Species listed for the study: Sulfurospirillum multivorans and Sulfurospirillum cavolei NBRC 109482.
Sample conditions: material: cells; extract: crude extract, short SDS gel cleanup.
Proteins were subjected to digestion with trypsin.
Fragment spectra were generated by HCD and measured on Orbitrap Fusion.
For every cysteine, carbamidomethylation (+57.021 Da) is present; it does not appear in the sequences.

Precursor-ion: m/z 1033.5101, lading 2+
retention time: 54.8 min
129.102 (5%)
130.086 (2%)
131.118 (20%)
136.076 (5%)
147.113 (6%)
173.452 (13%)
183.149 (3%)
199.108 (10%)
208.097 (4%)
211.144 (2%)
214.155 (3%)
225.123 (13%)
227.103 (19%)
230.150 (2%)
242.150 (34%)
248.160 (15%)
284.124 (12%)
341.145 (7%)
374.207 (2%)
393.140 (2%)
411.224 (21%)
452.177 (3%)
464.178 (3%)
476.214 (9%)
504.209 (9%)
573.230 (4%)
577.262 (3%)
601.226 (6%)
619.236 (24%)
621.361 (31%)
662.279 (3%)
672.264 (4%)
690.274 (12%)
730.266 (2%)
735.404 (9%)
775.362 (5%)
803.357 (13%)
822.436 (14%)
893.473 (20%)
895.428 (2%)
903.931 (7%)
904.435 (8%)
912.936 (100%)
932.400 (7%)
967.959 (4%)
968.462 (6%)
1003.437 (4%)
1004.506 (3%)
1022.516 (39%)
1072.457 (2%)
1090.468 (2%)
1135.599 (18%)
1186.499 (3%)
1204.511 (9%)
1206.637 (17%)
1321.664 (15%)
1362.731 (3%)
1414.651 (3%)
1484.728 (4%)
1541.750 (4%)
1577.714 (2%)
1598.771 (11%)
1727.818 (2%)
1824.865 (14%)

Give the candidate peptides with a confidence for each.
1. LQPEGGYDAIEASNPIYTK [0.99]

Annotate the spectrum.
{"129.10": "y1-H2O", "130.09": "y1-NH3", "136.08": "immonium Y", "147.11": "y1", "183.15": "internal PI-CO", "199.11": "internal PE-CO", "211.14": "internal PI", "214.16": "a2", "225.12": "b2-NH3", "227.10": "internal PE", "230.15": "y2-H2O", "242.15": "b2", "248.16": "y2", "284.12": "internal PEG", "341.15": "internal PEGG", "374.21": "internal PIY", "393.14": "internal GGYD", "411.22": "y3", "504.21": "internal PEGGY", "619.24": "internal PEGGYD", "621.36": "y5", "735.40": "y6", "822.44": "y7", "893.47": "y8", "903.93": "y17-H2O++", "904.44": "y17-H2O++ isotope", "912.94": "y17++", "967.96": "y18-H2O++", "968.46": "y18-H2O++ isotope", "1004.51": "y9-H2O", "1022.52": "y9", "1135.60": "y10", "1206.64": "y11", "1321.66": "y12", "1484.73": "y13", "1541.75": "y14", "1598.77": "y15", "1727.82": "y16", "1824.87": "y17"}

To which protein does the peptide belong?
Pyridoxamine 5'-phosphate oxidase (SMUL_1270, A0AA86AKT5, Sulfurospirillum multivorans), residues 125 to 143.

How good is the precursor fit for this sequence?
The calculated m/z comes out at 1033.5075, for an error of +2.5 ppm.

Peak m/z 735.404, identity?
The ion y6 gives the peak at m/z 735.404; it corresponds to the last 6 residues (NPIYTK), charge 1+.

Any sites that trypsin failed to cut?
There are none.